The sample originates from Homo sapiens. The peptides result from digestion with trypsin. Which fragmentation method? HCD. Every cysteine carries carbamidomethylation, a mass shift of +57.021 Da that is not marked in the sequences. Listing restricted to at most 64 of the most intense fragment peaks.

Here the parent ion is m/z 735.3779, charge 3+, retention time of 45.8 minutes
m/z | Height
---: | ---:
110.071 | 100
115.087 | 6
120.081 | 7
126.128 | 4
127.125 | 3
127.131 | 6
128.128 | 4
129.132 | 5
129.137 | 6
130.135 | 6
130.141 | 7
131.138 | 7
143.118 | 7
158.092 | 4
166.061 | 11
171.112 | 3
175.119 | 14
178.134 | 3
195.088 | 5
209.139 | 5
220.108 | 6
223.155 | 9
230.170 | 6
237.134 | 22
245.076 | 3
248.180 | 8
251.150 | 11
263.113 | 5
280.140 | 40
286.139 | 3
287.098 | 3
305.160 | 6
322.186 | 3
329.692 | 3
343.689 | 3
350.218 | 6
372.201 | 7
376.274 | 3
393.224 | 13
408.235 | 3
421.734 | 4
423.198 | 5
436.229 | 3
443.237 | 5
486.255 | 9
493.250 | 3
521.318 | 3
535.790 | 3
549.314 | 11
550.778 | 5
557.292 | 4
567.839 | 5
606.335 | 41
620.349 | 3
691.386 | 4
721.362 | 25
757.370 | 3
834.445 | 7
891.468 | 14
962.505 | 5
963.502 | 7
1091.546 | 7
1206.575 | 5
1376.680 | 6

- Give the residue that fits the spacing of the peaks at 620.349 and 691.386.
  A gap of 71.037 fits alanine (A), residue mass 71.037.

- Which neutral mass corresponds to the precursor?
  2203.112 Da. Working: subtract the proton mass 1.00728 from the m/z, then multiply by 3.

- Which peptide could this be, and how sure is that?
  {"(+43.01)-VHLLNAHGLDEAGIDGGGIFR": "99%"}

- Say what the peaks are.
  y1+ = 175.119; y2+ = 322.186; y5+ = 549.314; y6+ = 606.335; y7+ = 721.362; y8+ = 834.445; y9+ = 891.468; y10+ = 962.505; y11+ = 1091.546; y12+ = 1206.575; y14+ = 1376.680; y15++ = 757.370; b2+ = 280.140; b3+ = 393.224; b5+ = 620.349; b6+ = 691.386; b8++ = 443.237; b10++ = 557.292; y1-NH3+ = 158.092; y2-NH3+ = 305.160; a1+ = 115.087; internal GL-CO = 143.118; internal GL = 171.112; internal HG = 195.088; internal HL-CO = 223.155; internal DE = 245.076; internal HL = 251.150; internal GLD = 286.139; internal DGGG = 287.098; internal HGLD = 423.198; internal LNAH = 436.229; imm. H = 110.071; imm. F = 120.081